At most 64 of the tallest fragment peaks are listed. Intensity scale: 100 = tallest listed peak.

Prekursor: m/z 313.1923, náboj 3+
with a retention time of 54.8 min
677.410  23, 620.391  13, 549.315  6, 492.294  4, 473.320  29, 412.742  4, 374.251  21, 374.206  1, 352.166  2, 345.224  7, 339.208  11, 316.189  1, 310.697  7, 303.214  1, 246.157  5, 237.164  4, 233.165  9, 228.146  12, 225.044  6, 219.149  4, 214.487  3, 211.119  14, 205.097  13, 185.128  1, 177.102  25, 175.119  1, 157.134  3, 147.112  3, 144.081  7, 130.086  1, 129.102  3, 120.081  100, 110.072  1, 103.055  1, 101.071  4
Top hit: LFGFVARK (0.99)
Elemental formula: C46H72N12O9 | Monoisotopic mass: 936.5545 Da | Mass error: +0.6 ppm | Matched intensity: 81% | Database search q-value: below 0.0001 | Neutral mass: 936.555 Da
Fragment annotation: 120.08 is Imm-F, 129.10 is y1-H2O+, 130.09 is y1-NH3+, 147.11 is y1+, 177.10 is FG-CO internal, 205.10 is FG internal, 228.15 is AR internal, 233.17 is a2+, 237.16 is y4++, 303.21 is y2+, 310.70 is y5++, 339.21 is y6++, 352.17 is FGF internal, 374.25 is y3+, 412.74 is y7++, 473.32 is y4+, 620.39 is y5+, 677.41 is y6+

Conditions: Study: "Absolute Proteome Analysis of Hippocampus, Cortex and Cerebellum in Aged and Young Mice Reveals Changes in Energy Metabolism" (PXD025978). The sample comes from Mus musculus. The peptides result from digestion with trypsin. Instrument and fragmentation method: Q Exactive HF, HCD.